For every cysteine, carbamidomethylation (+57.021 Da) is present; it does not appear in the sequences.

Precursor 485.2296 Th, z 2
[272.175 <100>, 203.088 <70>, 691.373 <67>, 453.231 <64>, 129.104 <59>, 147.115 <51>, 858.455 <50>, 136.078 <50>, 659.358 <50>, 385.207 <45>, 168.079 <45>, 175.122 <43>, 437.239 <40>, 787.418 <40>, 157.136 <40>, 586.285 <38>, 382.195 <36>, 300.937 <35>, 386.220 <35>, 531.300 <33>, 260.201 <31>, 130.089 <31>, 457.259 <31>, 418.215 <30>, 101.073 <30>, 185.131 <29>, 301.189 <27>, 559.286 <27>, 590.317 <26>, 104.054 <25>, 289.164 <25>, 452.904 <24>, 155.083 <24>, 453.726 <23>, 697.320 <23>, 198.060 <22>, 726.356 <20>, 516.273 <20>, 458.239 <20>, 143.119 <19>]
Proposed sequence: M[Oxidation]MTSNEIK (65%) / MM[Oxidation]TSNEIK (30%)
The fragments leave the site open.
Protein match: 3-hydroxyacyl-[acyl-carrier-protein] dehydratase FabZ (fabZ, A0A1D2K5T4)
Annotated peaks under the best match: 691.37 [y6], 147.12 [y1], 260.20 [y2], 130.09 [y1-NH3], 590.32 [y5], 104.05 [imm(M)]

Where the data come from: Recorded for this sample: material: bacterial cells; medium: meat simulation medium; time: exponential growth phase. Proteins were proteolysed with trypsin. The instrument in this experiment was Q Exactive HF-X; ions were fragmented by HCD.